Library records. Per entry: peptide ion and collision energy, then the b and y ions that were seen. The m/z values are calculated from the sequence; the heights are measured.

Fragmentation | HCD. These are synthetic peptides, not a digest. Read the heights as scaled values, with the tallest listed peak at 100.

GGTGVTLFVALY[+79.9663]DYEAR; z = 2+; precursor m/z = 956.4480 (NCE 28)
175.119(5) = y1|246.156(12) = y2|273.119(10) = b4|372.188(3) = b5|375.199(3) = y3|473.235(5) = b6|538.262(15) = y4|586.320(4) = b7|653.289(9) = y5|733.388(11) = b8|
832.456(3) = b9|896.319(26) = y6|1009.403(32) = y7|1080.440(100) = y8|1179.508(58) = y9|1326.577(68) = y10|1439.661(16) = y11|1540.708(31) = y12

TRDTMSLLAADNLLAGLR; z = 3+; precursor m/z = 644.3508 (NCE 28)
175.119(10) = y1|288.203(4) = y2|345.224(23) = y3|403.197(12) = b7^2|416.262(42) = y4|459.739(21) = b8^2|474.231(3) = b4|495.258(17) = b9^2|529.346(66) = y5|530.776(3) = b10^2|
588.290(4) = b11^2|605.271(5) = b5|642.430(15) = y6|645.311(9) = b12^2|692.303(20) = b6|701.853(30) = b13^2|756.473(26) = y7|805.387(100) = b7|871.500(49) = y8|918.471(45) = b8|
942.537(52) = y9|989.508(22) = b9|1013.574(53) = y10|1060.546(5) = b10|1126.658(6) = y11|1175.573(7) = b11|1289.615(10) = b12

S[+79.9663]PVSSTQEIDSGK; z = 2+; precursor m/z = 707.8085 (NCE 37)
147.113(42) = y1|204.134(31) = y2|265.058(11) = b2|291.166(68) = y3|364.127(47) = b3|406.193(57) = y4|519.277(42) = y5|648.320(25) = y6|776.378(11) = y7|877.426(18) = y8|
964.458(33) = y9|1051.490(100) = y10|1150.559(14) = y11

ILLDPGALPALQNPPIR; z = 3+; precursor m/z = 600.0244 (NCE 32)
175.119(24) = y1|227.175(84) = b2|241.658(19) = y4^2|340.259(11) = b3|385.256(18) = y3|455.286(9) = b4|482.309(99) = y4|503.296(33) = y9^2|596.352(72) = y5|609.361(8) = b6|
672.393(7) = y13^2|680.398(49) = b7|724.410(54) = y6|793.482(41) = b8|837.494(26) = y7|908.531(18) = y8|961.572(20) = b10|1005.584(100) = y9|1118.668(5) = y10